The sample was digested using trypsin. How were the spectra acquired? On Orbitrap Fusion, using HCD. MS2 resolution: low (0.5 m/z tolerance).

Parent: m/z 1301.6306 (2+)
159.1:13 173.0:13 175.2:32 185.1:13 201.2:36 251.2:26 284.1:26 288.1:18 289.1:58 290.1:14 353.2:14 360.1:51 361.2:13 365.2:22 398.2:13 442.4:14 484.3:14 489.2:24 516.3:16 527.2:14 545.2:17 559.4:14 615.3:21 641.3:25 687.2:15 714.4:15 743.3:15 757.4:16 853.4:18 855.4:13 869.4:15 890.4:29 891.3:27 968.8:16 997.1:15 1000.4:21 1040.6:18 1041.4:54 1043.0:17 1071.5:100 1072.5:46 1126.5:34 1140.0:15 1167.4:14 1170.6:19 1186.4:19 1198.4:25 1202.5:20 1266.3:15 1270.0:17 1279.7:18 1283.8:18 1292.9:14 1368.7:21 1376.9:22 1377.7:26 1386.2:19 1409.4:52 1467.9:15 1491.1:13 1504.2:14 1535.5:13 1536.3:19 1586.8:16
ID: LHNM(ox)EDLFGEVMVPTEEVVEIR - medium, 65%; else LHNMEDLFGEVM(ox)VPTEEVVEIR - very low, 35%
The doubt is over which residue is modified.
What each peak is for the first candidate:
| m/z | ion |
|---|---|
| 175.2 | y1 |
| 251.2 | b2 |
| 288.1 | y2 |
| 365.2 | b3 |
| 484.3 | a4 |
| 516.3 | y4 |
| 615.3 | y5 |
| 641.3 | b5 |
| 855.4 | y7-H2O |
| 869.4 | b7 |
| 1071.5 | y9 |
| 1072.5 | y9 M+1 |
| 1170.6 | y10 |
| 1202.5 | b10 |
| 1586.8 | y14 |